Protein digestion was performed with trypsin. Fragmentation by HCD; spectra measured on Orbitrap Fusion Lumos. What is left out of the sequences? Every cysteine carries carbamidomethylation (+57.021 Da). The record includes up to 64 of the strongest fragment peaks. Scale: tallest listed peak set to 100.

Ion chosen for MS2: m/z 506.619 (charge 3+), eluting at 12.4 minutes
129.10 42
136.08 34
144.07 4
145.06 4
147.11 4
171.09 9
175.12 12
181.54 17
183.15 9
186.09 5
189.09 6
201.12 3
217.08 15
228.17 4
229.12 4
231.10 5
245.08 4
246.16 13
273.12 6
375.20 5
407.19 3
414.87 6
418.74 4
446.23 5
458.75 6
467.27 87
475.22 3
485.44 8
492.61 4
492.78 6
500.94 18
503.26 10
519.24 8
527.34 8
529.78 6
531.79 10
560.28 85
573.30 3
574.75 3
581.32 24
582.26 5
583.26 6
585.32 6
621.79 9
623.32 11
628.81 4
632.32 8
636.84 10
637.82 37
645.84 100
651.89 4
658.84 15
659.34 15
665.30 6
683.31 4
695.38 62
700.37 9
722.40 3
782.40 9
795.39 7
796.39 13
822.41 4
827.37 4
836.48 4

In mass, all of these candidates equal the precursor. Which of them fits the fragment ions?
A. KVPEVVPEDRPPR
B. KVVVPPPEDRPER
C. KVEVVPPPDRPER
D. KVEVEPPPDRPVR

D

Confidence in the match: confident
Peak identities:
175.12: y1
201.12: internal VE-CO
228.17: b2
229.12: internal VE
407.19: internal PPPD
418.74: y7^2
458.75: y8-NH3^2
467.27: y8^2
500.94: parent-NH3^3
527.34: y4
531.79: y9^2
581.32: y10^2
585.32: b5
636.84: y11-H2O^2
645.84: y11^2
695.38: y12^2
722.40: y6-NH3
836.48: y7